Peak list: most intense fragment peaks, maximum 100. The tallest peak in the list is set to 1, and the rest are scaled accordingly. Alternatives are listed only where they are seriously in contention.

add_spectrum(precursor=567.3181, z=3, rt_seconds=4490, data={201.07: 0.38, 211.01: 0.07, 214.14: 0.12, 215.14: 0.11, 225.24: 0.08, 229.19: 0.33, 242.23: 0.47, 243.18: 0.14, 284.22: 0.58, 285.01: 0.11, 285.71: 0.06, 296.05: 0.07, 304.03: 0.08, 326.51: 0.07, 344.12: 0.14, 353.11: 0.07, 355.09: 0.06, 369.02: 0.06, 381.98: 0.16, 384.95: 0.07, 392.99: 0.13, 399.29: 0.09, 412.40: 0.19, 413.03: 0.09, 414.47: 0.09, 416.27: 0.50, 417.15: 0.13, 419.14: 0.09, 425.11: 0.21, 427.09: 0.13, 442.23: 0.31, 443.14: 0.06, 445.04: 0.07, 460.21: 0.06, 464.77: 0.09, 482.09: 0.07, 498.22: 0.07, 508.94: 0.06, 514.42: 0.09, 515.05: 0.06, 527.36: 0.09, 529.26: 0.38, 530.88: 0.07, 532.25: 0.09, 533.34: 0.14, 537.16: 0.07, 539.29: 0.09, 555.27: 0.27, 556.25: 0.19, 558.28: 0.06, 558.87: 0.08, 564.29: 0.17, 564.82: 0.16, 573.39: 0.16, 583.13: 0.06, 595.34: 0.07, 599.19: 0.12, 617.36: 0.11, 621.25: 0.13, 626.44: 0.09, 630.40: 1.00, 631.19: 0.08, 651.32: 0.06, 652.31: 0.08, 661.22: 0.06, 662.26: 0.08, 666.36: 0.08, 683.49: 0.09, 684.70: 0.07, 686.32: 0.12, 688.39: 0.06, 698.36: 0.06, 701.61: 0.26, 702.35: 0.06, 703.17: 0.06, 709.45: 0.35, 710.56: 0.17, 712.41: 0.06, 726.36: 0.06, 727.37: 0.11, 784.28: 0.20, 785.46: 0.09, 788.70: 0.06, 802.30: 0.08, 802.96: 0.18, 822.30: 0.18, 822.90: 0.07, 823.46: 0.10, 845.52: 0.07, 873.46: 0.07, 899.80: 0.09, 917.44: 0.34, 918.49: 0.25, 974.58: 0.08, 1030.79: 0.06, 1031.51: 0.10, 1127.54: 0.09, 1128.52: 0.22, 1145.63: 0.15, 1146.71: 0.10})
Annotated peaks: 630.40: y5+; 416.27: y3+; 201.07: b2+; 529.26: y4+; 917.44: y8+; 442.23: b4+; 555.27: b5+; 918.49: y8+ M+1; 1128.52: y10-NH3+; 573.39: y10++; 1145.63: y10+; 417.15: y3+ M+1; 1146.71: y10+ M+1; 1031.51: y9-NH3+; 652.31: b6+; 443.14: b4+ M+1
Likeliest peptide: SIIQIPMDTATLLQR
Reliability: confident, 99%
Formula: C74H130N20O23S | Backbone bonds with an ion: 8 of 14 | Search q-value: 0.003 | Observed mass: 1698.932 Da

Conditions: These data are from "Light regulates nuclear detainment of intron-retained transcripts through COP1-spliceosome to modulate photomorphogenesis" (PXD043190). Species of origin: Arabidopsis thaliana. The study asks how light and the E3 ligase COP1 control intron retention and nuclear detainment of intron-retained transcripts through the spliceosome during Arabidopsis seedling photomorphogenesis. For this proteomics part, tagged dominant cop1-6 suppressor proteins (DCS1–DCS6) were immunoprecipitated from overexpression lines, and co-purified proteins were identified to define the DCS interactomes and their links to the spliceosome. Sample details: genotype: DCS6 overexpression (YFP tag); treatment: immunoprecipitation bait DCS6 (YFP tag). Digestion was done with trypsin. Instrument: Orbitrap Fusion (fragmentation by HCD). Expect fragment mass errors of up to 0.5 m/z.